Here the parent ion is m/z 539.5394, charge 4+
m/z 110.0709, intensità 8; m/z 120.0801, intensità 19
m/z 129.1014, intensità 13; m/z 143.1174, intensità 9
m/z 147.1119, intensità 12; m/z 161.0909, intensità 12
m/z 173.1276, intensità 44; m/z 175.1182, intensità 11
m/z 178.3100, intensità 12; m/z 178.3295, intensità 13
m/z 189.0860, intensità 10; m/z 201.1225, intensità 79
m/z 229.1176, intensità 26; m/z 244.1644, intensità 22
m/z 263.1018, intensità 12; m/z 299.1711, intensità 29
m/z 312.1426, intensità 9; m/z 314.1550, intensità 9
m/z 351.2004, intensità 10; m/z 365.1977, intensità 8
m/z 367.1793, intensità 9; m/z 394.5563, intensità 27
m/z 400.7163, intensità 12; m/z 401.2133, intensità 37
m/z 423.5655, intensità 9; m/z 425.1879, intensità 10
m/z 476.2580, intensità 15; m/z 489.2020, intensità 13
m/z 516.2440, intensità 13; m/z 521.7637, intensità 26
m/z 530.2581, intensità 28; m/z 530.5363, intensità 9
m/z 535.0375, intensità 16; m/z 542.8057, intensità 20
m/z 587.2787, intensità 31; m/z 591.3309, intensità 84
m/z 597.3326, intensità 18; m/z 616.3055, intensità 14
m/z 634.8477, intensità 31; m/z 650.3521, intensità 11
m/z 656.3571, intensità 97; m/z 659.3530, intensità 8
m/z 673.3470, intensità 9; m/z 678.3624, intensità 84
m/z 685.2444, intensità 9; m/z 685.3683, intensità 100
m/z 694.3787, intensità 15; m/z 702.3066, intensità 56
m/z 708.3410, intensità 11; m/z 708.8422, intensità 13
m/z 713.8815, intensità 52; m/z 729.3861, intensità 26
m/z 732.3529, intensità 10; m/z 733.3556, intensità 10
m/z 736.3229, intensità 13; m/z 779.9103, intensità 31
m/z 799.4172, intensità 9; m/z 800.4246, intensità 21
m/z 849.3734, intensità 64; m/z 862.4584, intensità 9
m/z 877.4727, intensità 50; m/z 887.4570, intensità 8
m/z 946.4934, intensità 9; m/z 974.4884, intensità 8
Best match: TSSRPSLASSPPRPHPGQAPK, 0.99
Mods: none
Matched intensity: 61%
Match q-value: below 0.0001
Taxon: Rhodotorula toruloides
Measured neutral mass: 2154.128 Da
Order taken from the database: S3-R4, P5-S6, P12-H15, P16-A19
Peaks accounted for: 110.0709 Imm-H, 129.1014 y1-H2O, 147.1119 y1, 161.0909 a2, 173.1276 internal SL-CO, 189.0860 b2, 201.1225 internal SL, 244.1644 y2, 299.1711 y6(2+), 365.1977 b7(2+), 394.5563 y11(3+), 400.7163 b8(2+), 423.5655 y12(3+), 476.2580 y14(3+), 535.0375 precursor-H2O(4+), 542.8057 y10(2+), 591.3309 y11(2+), 597.3326 y6, 616.3055 b6, 634.8477 y12(2+), 656.3571 y19(3+), 678.3624 y13(2+), 685.3683 y20(3+), 713.8815 y14(2+), 729.3861 b7, 779.9103 b15(2+), 800.4246 b8, 862.4584 y17(2+), 887.4570 b9, 946.4934 a10, 974.4884 b10

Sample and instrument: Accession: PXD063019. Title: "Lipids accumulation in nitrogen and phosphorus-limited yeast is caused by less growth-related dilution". The study's record names Yarrowia lipolytica and Rhodotorula toruloides. Conditions of this sample: strain: IFO0880; material: cells; method: label-free data-dependent acquisition, Orbitrap Fusion Lumos. Protein digestion was performed with trypsin. Fragmented using HCD.